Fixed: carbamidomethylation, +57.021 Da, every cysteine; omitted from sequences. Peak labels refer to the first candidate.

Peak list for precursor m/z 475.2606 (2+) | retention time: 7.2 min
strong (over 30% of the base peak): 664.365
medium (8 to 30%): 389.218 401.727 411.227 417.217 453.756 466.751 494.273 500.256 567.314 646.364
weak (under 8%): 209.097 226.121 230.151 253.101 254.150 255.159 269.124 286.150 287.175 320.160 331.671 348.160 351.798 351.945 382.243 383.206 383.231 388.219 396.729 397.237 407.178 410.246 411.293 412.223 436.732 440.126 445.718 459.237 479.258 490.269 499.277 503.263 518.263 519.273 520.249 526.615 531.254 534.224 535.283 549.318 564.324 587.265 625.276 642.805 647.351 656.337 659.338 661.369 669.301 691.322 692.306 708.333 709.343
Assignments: y3+ 411.227; y5+ 567.314; y6+ 664.365; y7++ 396.729; b2+ 286.150; b3+ 383.206; y2-H2O+ 230.151; y6-H2O+ 646.364; y6-NH3+ 647.351; y7-NH3++ 388.219; b2-NH3+ 269.124; prec-NH3++ 466.751; int(PGV) 254.150; int(GVY) 320.160; int(KPGV) 382.243; int(PGVYT) 518.263
Candidate sequences:
#1 (+43.01)-NKPGVYTK [0.65]
#2 NK(+43.01)PGVYTK [0.25]
The site of the modification is ambiguous.
Neutral mass: 948.507 Da

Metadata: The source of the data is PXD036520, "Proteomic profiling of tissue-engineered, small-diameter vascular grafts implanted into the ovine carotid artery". Material from Ovis aries was analysed. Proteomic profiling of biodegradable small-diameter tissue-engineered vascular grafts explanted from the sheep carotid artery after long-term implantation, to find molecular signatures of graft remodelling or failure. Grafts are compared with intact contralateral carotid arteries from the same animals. Digestion enzyme: trypsin. Note that the instrument was timsTOF Pro.